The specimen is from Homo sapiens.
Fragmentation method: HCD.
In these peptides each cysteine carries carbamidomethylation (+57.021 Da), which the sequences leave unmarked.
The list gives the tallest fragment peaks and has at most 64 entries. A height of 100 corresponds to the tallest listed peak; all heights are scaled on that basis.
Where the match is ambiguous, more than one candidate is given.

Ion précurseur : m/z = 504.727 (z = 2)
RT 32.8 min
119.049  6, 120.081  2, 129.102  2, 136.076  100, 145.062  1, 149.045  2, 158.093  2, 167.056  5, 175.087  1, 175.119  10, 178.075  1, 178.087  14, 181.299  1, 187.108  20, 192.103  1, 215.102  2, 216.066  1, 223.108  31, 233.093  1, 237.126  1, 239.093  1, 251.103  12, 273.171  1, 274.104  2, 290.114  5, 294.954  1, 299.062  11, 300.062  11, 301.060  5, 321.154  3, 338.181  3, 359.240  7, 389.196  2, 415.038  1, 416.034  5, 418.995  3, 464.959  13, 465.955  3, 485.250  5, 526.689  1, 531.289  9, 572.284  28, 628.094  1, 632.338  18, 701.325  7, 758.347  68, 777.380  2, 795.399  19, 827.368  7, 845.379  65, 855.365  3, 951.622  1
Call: YSGESFYR 0.99
Modified residues: none
Explained intensity: 67%
Bond coverage: 7 of 7
Precursor neutral mass: 1007.439 Da
Stretches of unproven order: none
Fragment ions: {"Imm-Y": 136.08, "y(6)": 758.35, "y(7)": 845.38, "a(2)": 223.11, "y(4)": 572.28, "b(2)": 251.10, "y(1)": 175.12, "y(7)-H2O": 827.37, "y(5)": 701.33, "b(3)-H2O": 290.11, "y(3)": 485.25, "y(2)": 338.18, "y(2)-NH3": 321.15, "SGE internal": 274.10, "y(1)-NH3": 158.09, "Imm-F": 120.08, "b(2)-H2O": 233.09, "SG internal": 145.06}